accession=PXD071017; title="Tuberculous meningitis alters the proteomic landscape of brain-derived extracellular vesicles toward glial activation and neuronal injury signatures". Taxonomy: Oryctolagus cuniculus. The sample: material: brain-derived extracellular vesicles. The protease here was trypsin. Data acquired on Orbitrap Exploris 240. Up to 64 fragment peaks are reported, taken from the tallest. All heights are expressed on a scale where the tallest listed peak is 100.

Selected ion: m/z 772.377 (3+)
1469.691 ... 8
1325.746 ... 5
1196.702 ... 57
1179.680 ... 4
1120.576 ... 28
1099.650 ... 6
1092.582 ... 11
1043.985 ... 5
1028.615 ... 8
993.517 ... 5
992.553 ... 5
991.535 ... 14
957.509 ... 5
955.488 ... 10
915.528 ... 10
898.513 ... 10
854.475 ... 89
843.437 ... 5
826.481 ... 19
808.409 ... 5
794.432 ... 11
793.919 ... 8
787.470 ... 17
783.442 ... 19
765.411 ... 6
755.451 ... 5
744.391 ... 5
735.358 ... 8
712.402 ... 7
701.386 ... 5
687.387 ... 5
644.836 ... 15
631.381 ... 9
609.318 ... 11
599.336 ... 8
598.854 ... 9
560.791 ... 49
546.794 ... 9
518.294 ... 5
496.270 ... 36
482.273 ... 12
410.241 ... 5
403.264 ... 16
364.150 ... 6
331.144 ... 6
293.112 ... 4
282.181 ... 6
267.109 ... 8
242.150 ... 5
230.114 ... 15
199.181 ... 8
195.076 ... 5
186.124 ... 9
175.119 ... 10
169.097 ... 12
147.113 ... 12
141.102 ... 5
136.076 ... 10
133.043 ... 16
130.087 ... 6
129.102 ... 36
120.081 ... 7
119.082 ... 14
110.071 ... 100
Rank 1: LGC(+57.02)PGFTLPEC(+57.02)KPNPVEGGASK [0.60]; alternatively none of these [0.40]
Observed mass: 2314.109 Da
Peak labels:
F immonium	120.081
y1-H2O	129.102
y1-NH3	130.087
C(cam) immonium	133.043
y1	147.113
b3	331.144
y14++	735.358
y8	744.391
y10	955.488
Probable co-eluting peptide: RLEAELAAHEPAIQGVLDAGKK, charge 3, m/z 772.76; its peaks: y4 403.264, y5 518.294, y6 631.381, b6 712.402, b7 783.442, y8 787.470, b8 854.475, y9 915.528, b9 991.535, y10 1028.615, y11 1099.650, b10 1120.576, y12 1196.702, y13 1325.746